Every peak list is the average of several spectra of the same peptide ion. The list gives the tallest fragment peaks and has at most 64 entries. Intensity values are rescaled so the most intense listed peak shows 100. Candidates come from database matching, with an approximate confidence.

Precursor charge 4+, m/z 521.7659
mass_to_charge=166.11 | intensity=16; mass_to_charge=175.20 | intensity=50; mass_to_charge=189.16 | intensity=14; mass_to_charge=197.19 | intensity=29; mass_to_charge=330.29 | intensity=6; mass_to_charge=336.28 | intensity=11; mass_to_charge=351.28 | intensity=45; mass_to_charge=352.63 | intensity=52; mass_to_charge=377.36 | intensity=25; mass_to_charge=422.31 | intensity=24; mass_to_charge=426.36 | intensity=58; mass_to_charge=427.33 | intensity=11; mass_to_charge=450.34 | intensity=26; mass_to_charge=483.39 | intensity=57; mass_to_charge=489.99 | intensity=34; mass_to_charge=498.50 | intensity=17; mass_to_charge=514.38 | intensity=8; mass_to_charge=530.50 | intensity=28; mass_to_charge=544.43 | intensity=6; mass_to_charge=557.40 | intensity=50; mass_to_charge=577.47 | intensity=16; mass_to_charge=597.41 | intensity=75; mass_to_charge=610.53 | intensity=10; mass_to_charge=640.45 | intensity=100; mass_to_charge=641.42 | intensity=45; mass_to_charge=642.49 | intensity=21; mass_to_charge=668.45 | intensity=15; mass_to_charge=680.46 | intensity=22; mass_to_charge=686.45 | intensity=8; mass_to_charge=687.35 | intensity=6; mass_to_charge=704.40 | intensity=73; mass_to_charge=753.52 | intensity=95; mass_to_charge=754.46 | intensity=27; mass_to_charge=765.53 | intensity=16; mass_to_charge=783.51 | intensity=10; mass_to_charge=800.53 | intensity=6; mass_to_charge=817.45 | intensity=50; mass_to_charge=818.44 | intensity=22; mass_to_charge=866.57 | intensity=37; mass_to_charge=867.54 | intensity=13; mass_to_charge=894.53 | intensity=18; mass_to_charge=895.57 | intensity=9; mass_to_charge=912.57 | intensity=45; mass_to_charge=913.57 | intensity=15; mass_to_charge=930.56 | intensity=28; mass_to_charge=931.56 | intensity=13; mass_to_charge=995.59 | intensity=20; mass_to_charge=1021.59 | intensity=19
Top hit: FVVHNVSELELLM[Oxidation]MHNR
Estimated probability: 60%
Runners-up: FVVHNVSELELLMM[Oxidation]HNR (prob. 40%)
Matched peaks (first sequence):
175.20 → y1
426.36 → y3
427.33 → y3 iso1
483.39 → b4
530.50 → y8++
557.40 → y4
597.41 → b5
668.45 → a6
704.40 → y5
765.53 → b7-H2O
783.51 → b7
800.53 → y6-NH3
817.45 → y6
818.44 → y6 iso1
894.53 → b8-H2O
895.57 → b8-H2O iso1
912.57 → b8 or y7-H2O
930.56 → y7
931.56 → y7 iso1

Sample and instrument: Species: Zea mays. Fragmentation method: HCD. Low-resolution MS/MS; allow 0.5 m/z on fragment masses.